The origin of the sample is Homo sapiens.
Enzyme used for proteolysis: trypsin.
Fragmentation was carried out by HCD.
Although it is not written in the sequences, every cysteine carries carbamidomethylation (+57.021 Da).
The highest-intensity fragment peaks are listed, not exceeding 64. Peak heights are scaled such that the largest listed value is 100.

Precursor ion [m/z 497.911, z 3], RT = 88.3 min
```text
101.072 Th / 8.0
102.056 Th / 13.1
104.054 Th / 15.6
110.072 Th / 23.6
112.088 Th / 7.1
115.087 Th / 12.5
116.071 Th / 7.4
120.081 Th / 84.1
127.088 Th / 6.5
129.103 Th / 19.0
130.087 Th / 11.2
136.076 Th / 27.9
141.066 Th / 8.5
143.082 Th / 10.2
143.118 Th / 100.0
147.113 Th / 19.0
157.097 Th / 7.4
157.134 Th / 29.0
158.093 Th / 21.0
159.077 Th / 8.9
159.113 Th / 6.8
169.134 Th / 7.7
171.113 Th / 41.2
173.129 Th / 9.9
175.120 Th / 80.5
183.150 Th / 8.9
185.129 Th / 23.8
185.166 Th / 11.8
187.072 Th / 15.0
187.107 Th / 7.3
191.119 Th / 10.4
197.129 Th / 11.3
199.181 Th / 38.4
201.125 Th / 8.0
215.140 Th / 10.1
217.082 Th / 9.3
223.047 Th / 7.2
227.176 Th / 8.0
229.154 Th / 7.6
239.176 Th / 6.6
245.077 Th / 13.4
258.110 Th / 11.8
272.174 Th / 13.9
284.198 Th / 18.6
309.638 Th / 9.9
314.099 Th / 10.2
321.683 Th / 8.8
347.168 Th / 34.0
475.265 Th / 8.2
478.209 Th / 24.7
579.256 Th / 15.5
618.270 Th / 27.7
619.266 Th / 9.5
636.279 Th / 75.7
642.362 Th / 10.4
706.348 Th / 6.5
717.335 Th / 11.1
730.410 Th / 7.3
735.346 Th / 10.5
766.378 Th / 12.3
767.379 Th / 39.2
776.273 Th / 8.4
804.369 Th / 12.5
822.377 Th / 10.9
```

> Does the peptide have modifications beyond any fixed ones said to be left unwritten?
Yes, it carries deamidation on N14.

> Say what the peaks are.
y1+ 175.12; y3+ 347.17; y4+ 478.21; y5+ 579.26; y6+ 636.28; y7+ 735.35; y8+ 822.38; b2+ 171.11; b3+ 284.20; y1-NH3+ 158.09; y6-H2O+ 618.27; y6-H2O++ 309.64; y7-H2O+ 717.34; y8-H2O+ 804.37; a2+ 143.12; int(AA-CO) 115.09; int(VG-CO) 129.10; int(GT-H2O) 141.07; int(AA) 143.08; int(VG) 157.10; int(LA-CO) 157.13; int(GT) 159.08; int(SV-CO) 159.11; int(LA) 185.13; int(AD) 187.07; int(SV) 187.11; int(IL-CO) 199.18; int(ES) 217.08; int(IL) 227.18; int(DE) 245.08; int(AAD) 258.11; immonium E 102.06; immonium M 104.05; immonium R-NH3 112.09

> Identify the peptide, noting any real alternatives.
GILAADESVGTMGN[Deamidated]R
Confidence: 0.99

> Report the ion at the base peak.
That's a2+ at m/z 143.118, in other words the first 2 residues (GI), charge 1+, minus CO.

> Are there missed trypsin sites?
Missed cleavages: none.